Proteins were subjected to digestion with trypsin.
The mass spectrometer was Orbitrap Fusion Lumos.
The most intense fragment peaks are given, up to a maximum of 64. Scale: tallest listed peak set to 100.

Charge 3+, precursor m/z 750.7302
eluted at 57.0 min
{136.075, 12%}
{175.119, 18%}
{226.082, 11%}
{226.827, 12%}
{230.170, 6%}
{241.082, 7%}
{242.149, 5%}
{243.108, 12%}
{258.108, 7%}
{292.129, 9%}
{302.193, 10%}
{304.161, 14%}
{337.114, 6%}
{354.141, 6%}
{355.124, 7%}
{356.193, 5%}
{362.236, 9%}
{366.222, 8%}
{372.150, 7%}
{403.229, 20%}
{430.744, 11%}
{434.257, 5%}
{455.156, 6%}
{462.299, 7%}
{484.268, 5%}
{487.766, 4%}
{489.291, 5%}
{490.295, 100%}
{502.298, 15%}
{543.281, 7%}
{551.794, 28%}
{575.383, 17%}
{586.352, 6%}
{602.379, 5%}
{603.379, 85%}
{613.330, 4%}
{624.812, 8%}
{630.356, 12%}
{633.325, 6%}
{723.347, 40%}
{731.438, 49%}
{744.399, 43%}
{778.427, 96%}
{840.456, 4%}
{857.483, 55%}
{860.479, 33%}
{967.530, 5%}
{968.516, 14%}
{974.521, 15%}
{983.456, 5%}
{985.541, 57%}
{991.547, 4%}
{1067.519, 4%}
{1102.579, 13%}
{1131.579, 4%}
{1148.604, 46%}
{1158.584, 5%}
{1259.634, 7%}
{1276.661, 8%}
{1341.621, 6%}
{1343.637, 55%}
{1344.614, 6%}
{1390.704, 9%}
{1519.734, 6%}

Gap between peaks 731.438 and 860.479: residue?
The spacing comes out at 129.041. That corresponds to glutamate (E), residue mass 129.043.

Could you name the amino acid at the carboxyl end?
It is arginine (R).

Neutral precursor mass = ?
Computed: 2249.169 Da. Method: (m/z − 1.00728) × 3.

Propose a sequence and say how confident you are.
[TMTpro]-GQIQENQYQLNQVVER (0.99)

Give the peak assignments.
490.30 b2, 603.38 b3, 985.54 y8, 857.48 y7, 731.44 b4, 1148.60 y9, 744.40 y6, 860.48 b5, 403.23 y3, 175.12 y1, 575.38 a3, 974.52 b6, 502.30 y4, 968.52 y8-NH3, 304.16 y2, 1102.58 b7, 630.36 y5, 243.11 int(NQ), 136.08 imm(Y), 292.13 int(QY), 1390.70 y11, 362.24 b1, 1276.66 y10, 462.30 a2, 372.15 int(QEN), 258.11 int(QE), 1259.63 y10-NH3, 586.35 b3-NH3, 354.14 int(QEN-H2O), 242.15 int(QI), 356.19 int(QLN), 967.53 y8-H2O, 484.27 y8-H2O++, 1131.58 y9-NH3, 613.33 y5-NH3, 840.46 y7-NH3

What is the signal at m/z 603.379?
m/z 603.379 = b3; the first 3 residues (GQI), charge 1+.